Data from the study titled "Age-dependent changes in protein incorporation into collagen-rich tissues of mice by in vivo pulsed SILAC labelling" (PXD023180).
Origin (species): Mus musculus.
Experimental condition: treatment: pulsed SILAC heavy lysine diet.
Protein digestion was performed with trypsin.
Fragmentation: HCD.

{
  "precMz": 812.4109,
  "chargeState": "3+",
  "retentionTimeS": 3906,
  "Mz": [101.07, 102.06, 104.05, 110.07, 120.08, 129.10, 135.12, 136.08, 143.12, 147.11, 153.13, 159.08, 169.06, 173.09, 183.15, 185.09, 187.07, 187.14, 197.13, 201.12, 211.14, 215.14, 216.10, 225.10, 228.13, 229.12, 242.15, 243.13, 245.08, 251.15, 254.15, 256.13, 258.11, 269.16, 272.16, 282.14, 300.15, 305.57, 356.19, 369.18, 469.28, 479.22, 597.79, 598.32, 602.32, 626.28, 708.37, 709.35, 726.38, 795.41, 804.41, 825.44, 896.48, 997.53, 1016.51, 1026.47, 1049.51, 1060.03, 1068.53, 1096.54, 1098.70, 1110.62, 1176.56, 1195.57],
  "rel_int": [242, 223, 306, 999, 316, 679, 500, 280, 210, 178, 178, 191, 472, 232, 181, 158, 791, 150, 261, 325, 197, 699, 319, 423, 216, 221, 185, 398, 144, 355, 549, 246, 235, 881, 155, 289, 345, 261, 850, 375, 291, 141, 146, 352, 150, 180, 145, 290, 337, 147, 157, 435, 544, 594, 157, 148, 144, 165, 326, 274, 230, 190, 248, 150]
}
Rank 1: EGISQEALHTQMLTAVQEISHL
Probability: 0.99
Competing matches: none close
Mods: none | Elemental formula: C104H171N29O36S | Calculated mass: 2434.2162 Da | Error: -2.2 ppm | Intensity explained: 72% | Bonds covered: 13 of 21 | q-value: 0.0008 | Measured neutral mass: 2434.211 Da | Residues whose order the peaks leave open: E1-G2, S4-L8, H9-Q11, H21-L22
Interpreted peaks: 110.07 = immonium H, 269.16 = y2, 356.19 = y3, 187.07 = b2, 215.14 = internal-LT, 997.53 = y9, 896.48 = y8, 169.06 = b2-H2O, 825.44 = y7, 225.10 = internal-SH, 243.13 = internal-EI, 369.18 = b4-H2O, 251.15 = y2-H2O, 598.32 = y5, 300.15 = b3, 726.38 = y6, 1068.53 = y19++, 201.12 = internal-IS, 216.10 = internal-SQ, 104.05 = immonium M, 469.28 = y4, 709.35 = y6-NH3, 282.14 = b3-H2O, 197.13 = internal-LT-H2O, 1176.56 = b11-H2O, 101.07 = immonium Q, 258.11 = internal-QE, 173.09 = internal-TA, 102.06 = a1, 228.13 = internal-VQ, 159.08 = a2, 1110.62 = y10, 626.28 = b6-H2O, 1060.03 = y19-NH3++, 1016.51 = y18-NH3++, 804.41 = y14++, 272.16 = a3, 187.14 = internal-LT-CO, 795.41 = y14-H2O++, 597.79 = b11++, 708.37 = y6-H2O